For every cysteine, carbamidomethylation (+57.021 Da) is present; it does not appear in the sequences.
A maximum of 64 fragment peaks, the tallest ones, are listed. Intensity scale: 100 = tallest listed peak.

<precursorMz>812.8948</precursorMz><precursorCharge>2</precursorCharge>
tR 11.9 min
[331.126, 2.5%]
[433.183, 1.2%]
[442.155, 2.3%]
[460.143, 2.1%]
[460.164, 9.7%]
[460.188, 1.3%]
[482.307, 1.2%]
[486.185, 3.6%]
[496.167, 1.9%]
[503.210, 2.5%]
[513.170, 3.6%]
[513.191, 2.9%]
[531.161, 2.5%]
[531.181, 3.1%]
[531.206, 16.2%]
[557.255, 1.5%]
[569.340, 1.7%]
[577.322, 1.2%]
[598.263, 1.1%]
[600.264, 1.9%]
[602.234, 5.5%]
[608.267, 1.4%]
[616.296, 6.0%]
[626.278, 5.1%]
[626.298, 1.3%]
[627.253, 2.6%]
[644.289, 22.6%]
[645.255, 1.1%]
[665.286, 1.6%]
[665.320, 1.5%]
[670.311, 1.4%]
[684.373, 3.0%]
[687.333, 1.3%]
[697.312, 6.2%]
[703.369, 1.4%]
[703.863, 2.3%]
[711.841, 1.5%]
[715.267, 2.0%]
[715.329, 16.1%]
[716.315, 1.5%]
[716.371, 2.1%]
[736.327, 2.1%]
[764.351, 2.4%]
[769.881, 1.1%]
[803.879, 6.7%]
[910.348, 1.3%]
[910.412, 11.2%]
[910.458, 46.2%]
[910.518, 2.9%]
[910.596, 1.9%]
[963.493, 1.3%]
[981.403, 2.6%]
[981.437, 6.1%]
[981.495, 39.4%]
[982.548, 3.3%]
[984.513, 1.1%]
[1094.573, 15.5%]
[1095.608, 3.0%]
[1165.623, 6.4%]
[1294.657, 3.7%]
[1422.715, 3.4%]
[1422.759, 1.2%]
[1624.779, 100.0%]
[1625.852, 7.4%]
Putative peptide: SDQEAIAPEDSHVVK
Confidence: 0.99
Close rivals: -
Calculated monoisotopic mass: 1623.7740 Da
Mass error: +0.6 ppm
Intensity explained: 77%
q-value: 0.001
Precursor neutral mass: 1623.775 Da
Termini: one end was not made by the enzyme
Order not fixed by the main ion series: S1-D2, P8-E9, H12-K15
Peaks accounted for: 482.31: y4; 569.34: y5; 684.37: y6; 910.46: y8; 981.50: y9; 1094.57: y10; 1165.62: y11; 1294.66: y12; 1422.72: y13; 331.13: b3; 460.16: b4; 531.21: b5; 644.29: b6; 715.33: b7; 963.49: y9-H2O; 442.16: b4-H2O; 513.19: b5-H2O; 626.28: b6-H2O; 627.25: b6-NH3; 697.31: b7-H2O; 503.21: a5; 616.30: a6; 687.33: a7; 803.88: prec-H2O 2+; 1624.78: prec; 665.29: internal PEDSHV

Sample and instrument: Protein cleavage by trypsin. How were the spectra acquired? On autoflex, using CID.